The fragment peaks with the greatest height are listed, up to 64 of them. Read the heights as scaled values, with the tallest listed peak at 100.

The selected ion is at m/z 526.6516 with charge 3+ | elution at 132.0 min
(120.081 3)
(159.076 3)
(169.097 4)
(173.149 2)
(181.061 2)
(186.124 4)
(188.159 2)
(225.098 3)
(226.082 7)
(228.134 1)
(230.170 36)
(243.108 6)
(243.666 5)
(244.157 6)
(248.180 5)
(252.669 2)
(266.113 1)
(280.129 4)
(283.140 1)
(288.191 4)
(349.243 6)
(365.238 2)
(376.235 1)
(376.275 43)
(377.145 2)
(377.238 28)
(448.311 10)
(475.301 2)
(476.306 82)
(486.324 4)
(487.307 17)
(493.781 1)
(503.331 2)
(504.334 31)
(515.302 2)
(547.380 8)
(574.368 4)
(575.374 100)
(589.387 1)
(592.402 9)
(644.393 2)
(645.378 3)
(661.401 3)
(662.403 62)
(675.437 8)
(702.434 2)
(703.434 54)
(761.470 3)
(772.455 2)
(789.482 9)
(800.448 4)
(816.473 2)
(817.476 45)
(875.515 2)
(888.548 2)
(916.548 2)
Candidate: [TMT6plex]-FVVQNVSAQK[TMT6plex] [confident]
Mods: a TMT 6/10/11-plex tag on the N-terminus and a TMT 6/10/11-plex tag on K10 | Chemical formula: C66[13C]8H122N16[15N]2O19 | Calculated mass: 1576.9343 Da | Explained intensity: 89% | Bond coverage: 9 of 9 | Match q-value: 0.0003 | From protein: Heat shock protein 105 kDa (HSPH1, Q92598) | Position in protein: 462-471 | Protein's organism: Homo sapiens | Measured neutral mass: 1576.933 Da
Ions assigned: 376.275: y1; 504.334: y2; 252.669: y2^2+; 288.191: y3^2+; 662.403: y4; 761.470: y5; 875.515: y6; 377.238: b1; 476.306: b2; 575.374: b3; 703.434: b4; 817.476: b5; 916.548: b6; 486.324: y2-18; 487.307: y2-17; 244.157: y2-17^2+; 644.393: y4-18; 645.378: y4-17; 493.781: y7-17^2+; 800.448: b5-17; 349.243: a1; 448.311: a2; 547.380: a3; 675.437: a4; 789.482: a5; 888.548: a6; 159.076: internal SA; 228.134: internal VQ; 243.108: internal QN; 120.081: Imm-F; 230.170: whole tag

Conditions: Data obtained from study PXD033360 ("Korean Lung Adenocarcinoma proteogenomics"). The sample was prepared from Homo sapiens. The sample: material: lung tissue; clinical group: never-smoker lung adenocarcinoma without EGFR or ALK alteration; extract: tryptic peptides, high-pH reversed-phase fraction, global proteome; fraction: 23. Proteins were subjected to digestion with trypsin. The fragmentation method was HCD, and the measurements were made on Q Exactive.